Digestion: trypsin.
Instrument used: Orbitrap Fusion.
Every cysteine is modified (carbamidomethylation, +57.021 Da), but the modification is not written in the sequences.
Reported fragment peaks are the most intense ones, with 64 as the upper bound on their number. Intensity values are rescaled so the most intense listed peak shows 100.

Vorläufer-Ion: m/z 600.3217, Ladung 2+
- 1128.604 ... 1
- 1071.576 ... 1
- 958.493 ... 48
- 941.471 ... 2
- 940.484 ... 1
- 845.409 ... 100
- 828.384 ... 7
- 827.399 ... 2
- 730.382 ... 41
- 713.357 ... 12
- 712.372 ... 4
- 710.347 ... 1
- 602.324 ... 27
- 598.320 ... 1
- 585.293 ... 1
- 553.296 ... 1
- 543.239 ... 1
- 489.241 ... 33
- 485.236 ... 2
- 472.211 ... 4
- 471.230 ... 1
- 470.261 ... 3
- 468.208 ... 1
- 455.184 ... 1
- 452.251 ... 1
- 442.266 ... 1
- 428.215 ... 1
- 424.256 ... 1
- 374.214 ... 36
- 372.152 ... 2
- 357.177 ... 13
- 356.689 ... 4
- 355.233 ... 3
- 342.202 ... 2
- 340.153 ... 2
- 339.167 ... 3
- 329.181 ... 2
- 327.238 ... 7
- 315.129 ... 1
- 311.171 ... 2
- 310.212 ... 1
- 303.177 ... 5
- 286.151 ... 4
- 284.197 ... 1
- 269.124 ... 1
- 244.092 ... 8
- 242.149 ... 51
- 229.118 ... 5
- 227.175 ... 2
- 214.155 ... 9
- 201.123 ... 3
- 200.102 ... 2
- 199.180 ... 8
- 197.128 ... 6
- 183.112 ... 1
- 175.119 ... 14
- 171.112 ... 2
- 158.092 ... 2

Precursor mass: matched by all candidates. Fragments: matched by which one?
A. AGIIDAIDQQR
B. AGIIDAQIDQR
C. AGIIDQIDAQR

The answer is C, AGIIDQIDAQR.

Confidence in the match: high, 99%
Ions assigned: y1-NH3 158.092, internal GI 171.112, y1 175.119, internal II-CO 199.180, internal AQ 200.102, internal ID-CO 201.123, a3 214.155, internal II 227.175, internal ID 229.118, b3 242.149, internal DQ 244.092, internal GII 284.197, y2-NH3 286.151, y2 303.177, internal DAQ 315.129, a4 327.238, internal IID 342.202, b4 355.233, y6-H2O++ 356.689, internal IDQ 357.177, y3 374.214, internal QIDA 428.215, a5 442.266, b5-H2O 452.251, b5 470.261, y4-H2O 471.230, y4-NH3 472.211, y4 489.241, y5-NH3 585.293, b6 598.320, y5 602.324, y6-H2O 712.372, y6-NH3 713.357, y6 730.382, y7-H2O 827.399, y7-NH3 828.384, y7 845.409, y8-H2O 940.484, y8-NH3 941.471, y8 958.493, y9 1071.576, y10 1128.604